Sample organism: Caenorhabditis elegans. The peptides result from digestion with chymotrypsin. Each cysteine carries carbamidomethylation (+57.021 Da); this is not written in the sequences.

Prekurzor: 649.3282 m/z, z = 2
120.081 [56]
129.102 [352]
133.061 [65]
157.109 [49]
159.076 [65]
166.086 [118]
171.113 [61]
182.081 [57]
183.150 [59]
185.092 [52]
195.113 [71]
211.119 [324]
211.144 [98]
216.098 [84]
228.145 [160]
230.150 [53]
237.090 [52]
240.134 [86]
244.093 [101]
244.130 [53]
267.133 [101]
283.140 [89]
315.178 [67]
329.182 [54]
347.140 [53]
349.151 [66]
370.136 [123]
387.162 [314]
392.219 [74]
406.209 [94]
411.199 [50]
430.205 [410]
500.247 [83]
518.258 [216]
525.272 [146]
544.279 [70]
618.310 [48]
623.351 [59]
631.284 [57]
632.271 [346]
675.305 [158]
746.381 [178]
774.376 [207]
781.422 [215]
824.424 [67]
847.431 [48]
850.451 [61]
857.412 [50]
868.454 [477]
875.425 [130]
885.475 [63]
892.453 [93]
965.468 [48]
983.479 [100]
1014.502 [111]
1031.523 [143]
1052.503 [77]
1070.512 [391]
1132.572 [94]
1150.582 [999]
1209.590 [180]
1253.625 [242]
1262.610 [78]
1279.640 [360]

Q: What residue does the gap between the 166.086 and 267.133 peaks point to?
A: Spacing 101.047 -> threonine (T), residue mass 101.048.

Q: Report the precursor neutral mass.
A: 1296.642 Da = 2 × (m/z − 1.00728).

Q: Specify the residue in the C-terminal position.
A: Phenylalanine (F).

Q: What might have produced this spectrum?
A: ARSDSGTVTRTF 99%

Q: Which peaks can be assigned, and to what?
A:
120.081 → imm(F)
159.076 → internal-GT
166.086 → y1
211.119 → b2-17
228.145 → b2
267.133 → y2
315.178 → b3
406.209 → y3-17
430.205 → b4
623.351 → y5
675.305 → b7
746.381 → a8
774.376 → b8
781.422 → y7
847.431 → a9
857.412 → b9-18
868.454 → y8
875.425 → b9
965.468 → y9-18
983.479 → y9
1014.502 → b10-17
1031.523 → b10
1052.503 → y10-18
1070.512 → y10
1132.572 → b11
1209.590 → y11-17

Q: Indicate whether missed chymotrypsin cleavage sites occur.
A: No site was missed.

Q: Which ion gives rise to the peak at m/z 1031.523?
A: Ion: b10. m/z: 1031.523. Corresponds to the first 10 residues (ARSDSGTVTR), charge 1+.